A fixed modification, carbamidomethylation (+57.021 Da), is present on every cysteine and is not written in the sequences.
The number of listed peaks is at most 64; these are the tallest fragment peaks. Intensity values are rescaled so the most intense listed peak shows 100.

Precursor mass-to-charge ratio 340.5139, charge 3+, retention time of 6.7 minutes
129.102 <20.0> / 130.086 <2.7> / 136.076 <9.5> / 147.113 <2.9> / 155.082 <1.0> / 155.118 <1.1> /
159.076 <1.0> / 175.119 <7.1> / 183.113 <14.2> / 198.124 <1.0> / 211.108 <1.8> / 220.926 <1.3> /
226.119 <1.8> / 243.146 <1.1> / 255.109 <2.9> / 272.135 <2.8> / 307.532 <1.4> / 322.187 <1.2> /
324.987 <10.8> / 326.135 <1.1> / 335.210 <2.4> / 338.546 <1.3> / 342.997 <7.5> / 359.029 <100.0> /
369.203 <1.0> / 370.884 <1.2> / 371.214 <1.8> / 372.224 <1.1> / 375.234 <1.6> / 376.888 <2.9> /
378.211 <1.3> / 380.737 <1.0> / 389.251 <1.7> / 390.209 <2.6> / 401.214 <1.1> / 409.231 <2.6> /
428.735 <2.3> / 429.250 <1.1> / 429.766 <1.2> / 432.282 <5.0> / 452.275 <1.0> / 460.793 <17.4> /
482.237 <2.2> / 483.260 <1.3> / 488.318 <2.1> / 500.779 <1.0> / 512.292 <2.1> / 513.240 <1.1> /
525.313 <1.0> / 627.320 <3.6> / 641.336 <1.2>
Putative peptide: YTKDHTVR
Confidence in the match: highly likely, 90%
Could also be: n/a
Modified residues: none
Monoisotopic mass: 1018.5196 Da
Error: +0.3 ppm
Backbone bonds with an ion: 6 of 7
From protein: Transcription intermediary factor 1-beta (Trim28, Q62318)
Observed mass: 1018.520 Da
Fragment matches: imm(Y) at 136.076, y1 at 175.119, y6-H2O++ at 369.203, y3 at 375.234, y6++ at 378.211, y7++ at 428.735, y4 at 512.292, y5 at 627.320

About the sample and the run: Sample: Mus musculus. Cleavage enzyme: trypsin. Measured on LTQ Orbitrap Elite (HCD).